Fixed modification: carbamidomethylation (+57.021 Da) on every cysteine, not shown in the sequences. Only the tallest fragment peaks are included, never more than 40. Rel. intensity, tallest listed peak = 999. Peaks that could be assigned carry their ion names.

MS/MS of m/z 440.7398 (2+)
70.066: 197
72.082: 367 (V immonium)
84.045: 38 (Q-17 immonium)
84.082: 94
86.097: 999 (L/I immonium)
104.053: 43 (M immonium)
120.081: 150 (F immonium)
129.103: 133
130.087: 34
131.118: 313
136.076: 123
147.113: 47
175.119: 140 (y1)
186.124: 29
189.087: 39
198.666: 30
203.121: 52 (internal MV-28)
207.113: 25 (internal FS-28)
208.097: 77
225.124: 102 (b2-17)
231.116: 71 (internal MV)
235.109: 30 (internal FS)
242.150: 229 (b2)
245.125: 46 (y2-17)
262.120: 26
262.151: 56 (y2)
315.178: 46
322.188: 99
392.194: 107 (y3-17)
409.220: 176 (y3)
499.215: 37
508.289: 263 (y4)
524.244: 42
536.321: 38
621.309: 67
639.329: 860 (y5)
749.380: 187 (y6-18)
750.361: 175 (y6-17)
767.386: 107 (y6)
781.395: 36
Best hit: LQMVFSR, 0.99
Modified residues: none
Precursor error: +1.6 ppm
Bond coverage: 6 of 6
Protein match: Flagellar hook protein FlgE (flgE, Q56326)
Protein positions: 217-223
Observed mass: 879.465 Da

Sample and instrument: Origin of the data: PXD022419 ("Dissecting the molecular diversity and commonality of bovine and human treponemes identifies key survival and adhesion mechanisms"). Experimental condition: organism: Treponema phagedenis; material: cell pellet. Protease: trypsin. The instrument in this experiment was Q Exactive.